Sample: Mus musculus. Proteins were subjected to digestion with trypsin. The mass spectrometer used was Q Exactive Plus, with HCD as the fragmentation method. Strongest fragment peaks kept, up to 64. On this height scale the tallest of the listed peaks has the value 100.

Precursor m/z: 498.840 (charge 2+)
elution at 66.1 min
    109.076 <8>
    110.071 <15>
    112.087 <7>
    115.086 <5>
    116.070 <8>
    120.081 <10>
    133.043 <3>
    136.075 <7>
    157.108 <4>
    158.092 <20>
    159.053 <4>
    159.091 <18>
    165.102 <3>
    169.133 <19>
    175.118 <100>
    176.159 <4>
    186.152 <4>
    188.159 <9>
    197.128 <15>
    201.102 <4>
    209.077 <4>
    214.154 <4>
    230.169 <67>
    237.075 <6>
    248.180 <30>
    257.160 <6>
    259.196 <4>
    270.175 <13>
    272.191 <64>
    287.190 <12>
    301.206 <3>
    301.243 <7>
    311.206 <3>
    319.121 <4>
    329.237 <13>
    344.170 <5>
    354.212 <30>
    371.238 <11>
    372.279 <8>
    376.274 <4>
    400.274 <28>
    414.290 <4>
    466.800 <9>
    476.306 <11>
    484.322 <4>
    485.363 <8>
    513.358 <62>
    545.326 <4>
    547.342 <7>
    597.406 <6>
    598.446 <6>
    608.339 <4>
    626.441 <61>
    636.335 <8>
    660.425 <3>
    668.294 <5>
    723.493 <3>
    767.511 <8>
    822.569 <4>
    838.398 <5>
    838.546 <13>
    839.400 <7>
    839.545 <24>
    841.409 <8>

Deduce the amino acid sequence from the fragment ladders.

Precursor m/z = 498.840, charge = 2+, neutral mass = 995.665 Da.

The y series goes from the C-terminus, and its starting value is water plus a proton (19.018):
y1 175.118: +156.100 = R
y3 371.238: +196.120 = a gap (could be P + V, in either order)
y4 484.322: +113.084 = L/I
y5 597.406: +113.084 = L/I
Step from the final y ion to the whole peptide (MH+): 399.27 = a gap (could be A + V, or G + L/I, after taking off the terminal +229.16, in either order)

b ladder as read from the N-terminus, with a proton (1.007) as the base:
b1 287.190: +286.183 = G with the terminal +229.16
b2 400.274: +113.084 = L/I
b3 513.358: +113.084 = L/I
b4 626.441: +113.083 = L/I
b5 723.493: +97.052 = P
b6 822.569: +99.076 = V
Gap between the last b ion and the whole peptide (MH+, less water): 156.09 = R

The matching sequence is (+229.16)-GLLLPVR, which has a calculated mass of 995.669 Da. The ladders do not distinguish L from I.

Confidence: very high, 98%
Matched peaks: imm R-NH3 (112.087), y1-H2O (157.108), y1-NH3 (158.092), int. PV-CO (169.133), y1 (175.118), int. PV (197.128), intact tag (230.169), y2-NH3 (257.160), a1 (259.196), b1 (287.190), y3-NH3 (354.212), y3 (371.238), a2 (372.279), b2 (400.274), y4 (484.322), a3 (485.363), b3 (513.358), y5 (597.406), a4 (598.446), b4 (626.441), b5 (723.493), b6 (822.569)